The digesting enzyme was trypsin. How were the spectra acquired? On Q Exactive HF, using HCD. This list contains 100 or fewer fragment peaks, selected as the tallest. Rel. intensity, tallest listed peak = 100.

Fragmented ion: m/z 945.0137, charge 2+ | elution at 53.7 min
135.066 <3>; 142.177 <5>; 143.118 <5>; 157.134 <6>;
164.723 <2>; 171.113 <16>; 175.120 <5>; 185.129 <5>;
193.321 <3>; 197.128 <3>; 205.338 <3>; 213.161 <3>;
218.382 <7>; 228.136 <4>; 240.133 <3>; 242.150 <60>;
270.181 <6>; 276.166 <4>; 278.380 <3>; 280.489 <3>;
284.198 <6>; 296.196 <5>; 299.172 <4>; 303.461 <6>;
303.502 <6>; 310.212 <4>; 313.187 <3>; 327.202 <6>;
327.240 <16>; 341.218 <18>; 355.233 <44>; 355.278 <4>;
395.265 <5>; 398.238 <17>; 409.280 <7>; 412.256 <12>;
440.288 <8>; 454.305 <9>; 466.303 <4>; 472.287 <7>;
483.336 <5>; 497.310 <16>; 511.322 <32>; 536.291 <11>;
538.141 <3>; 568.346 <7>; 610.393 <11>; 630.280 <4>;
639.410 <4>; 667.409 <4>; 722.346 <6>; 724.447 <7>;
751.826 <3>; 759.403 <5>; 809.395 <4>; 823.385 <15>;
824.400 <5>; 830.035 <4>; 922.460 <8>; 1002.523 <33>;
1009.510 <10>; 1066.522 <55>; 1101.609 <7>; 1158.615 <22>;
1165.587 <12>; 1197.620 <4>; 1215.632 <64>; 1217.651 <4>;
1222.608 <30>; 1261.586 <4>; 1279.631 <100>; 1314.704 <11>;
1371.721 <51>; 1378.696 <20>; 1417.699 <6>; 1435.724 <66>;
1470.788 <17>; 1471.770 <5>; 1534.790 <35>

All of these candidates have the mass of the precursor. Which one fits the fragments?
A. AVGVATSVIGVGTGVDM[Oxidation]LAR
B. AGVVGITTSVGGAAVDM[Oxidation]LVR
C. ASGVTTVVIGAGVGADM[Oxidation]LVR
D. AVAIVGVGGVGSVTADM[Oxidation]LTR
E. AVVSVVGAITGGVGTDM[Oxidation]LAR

D fits best. b and y ions matched: 5 for A, 4 for B, 1 for C, 22 for D and 4 for E.

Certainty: very high
Assigned peaks:
| m/z | ion |
|---|---|
| 1279.631 | y13 |
| 1435.724 | y15 |
| 1215.632 | y13-64 |
| 242.150 | b3 |
| 1066.522 | y10 |
| 1371.721 | y15-64 |
| 355.233 | b4 |
| 1534.790 | y16 |
| 1002.523 | y10-64 |
| 511.322 | b6 |
| 1222.608 | y12 |
| 1158.615 | y12-64 |
| 1378.696 | y14 |
| 341.218 | internal AIVG |
| 1470.788 | y16-64 |
| 327.240 | a4 |
| 171.113 | b2 |
| 823.385 | y7 |
| 1165.587 | y11 |
| 1314.704 | y14-64 |
| 610.393 | b7 |
| 536.291 | y4 |
| 1009.510 | y9 |
| 454.305 | b5 |
| 922.460 | y8 |
| 472.287 | y4-64 |
| 724.447 | b9 |
| 157.134 | internal AI-28 |
| 1417.699 | y15-18 |
| 270.181 | internal IVG |
| 722.346 | y6 |
| 284.198 | internal VAI |
| 175.120 | y1 |
| 143.118 | a2 |
| 185.129 | internal AI |
| 759.403 | y7-64 |
| 667.409 | b8 |
| 276.166 | y2 |
| 313.187 | internal VGVG |
| 213.161 | internal IV |